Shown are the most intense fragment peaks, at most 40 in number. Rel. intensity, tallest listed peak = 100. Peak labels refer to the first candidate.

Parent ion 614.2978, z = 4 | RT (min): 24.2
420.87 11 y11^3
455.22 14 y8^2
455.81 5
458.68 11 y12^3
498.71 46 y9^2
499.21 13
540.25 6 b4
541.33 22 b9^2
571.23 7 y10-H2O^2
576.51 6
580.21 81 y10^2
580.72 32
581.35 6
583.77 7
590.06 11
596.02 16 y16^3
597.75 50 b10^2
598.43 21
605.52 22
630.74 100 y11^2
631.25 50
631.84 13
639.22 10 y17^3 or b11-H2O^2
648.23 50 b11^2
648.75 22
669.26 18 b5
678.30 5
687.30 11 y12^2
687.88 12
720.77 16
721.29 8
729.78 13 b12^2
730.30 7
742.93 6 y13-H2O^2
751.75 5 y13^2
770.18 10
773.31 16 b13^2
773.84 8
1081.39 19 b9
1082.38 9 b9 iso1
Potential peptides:
- KTFYEPGEEITYSCKPGYVSR (99%)
PTMs: none | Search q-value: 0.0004 | Protein: Beta-2-glycoprotein 1 (APOH, P02749) | Protein positions: 38-58 | Organism: Homo sapiens | Measured neutral mass: 2453.162 Da | Peptide ends: one end was not made by the enzyme

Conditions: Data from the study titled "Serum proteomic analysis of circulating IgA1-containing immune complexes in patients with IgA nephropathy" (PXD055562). In terms of species, the sample is from Homo sapiens. Cleaved with trypsin. Recorded on LTQ Orbitrap Velos. The fragment scans are low resolution (about ±0.5 m/z).